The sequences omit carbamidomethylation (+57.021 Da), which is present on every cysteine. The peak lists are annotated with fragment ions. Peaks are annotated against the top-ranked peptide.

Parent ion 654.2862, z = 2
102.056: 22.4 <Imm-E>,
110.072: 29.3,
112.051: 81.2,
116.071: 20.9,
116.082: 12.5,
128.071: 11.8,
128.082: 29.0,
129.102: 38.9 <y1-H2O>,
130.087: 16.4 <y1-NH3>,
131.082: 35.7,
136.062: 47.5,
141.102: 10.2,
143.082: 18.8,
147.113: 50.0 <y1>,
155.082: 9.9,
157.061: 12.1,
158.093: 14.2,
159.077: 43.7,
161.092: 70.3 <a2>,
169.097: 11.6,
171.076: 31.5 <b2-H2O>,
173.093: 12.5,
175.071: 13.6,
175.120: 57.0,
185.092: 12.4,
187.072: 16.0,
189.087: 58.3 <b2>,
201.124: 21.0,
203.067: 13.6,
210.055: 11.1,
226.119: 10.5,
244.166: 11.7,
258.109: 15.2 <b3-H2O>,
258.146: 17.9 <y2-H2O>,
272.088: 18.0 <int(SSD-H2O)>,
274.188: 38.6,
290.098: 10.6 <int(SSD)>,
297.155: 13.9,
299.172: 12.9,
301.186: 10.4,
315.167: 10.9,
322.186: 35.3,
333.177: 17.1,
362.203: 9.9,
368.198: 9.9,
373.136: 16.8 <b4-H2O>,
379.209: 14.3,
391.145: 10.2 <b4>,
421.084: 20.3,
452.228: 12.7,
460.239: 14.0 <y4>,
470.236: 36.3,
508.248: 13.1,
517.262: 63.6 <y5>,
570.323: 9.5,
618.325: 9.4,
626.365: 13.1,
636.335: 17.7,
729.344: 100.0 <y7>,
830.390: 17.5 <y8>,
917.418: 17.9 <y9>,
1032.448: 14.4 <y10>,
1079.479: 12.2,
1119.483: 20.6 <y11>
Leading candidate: TSSDSTPDGPSEK
Estimated probability: 99%
Molecular formula: C51H82N14O26
Matched intensity: 41%
Cleavages seen: 8 of 12
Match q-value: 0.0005
From protein: PLAT domain-containing protein (CELE_ZK616.8, Q9N4M8)
Protein positions: 32-44
Neutral mass: 1306.558 Da

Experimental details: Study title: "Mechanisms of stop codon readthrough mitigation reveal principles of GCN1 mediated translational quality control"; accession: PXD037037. Species listed for the study: Caenorhabditis elegans and Homo sapiens. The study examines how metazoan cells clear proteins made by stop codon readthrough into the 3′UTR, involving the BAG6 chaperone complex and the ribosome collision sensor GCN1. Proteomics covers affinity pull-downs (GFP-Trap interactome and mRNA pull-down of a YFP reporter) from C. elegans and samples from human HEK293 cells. Worm lysates were used for GFP-Trap or UV-crosslinked biotinylated-probe mRNA pull-down. Bound proteins were digested on-bead with the iST kit (trypsin) and measured label-free on a Q Exactive HF. For digestion, trypsin was used. The peptide ions were fragmented by HCD; the mass spectrometer was Q Exactive HF.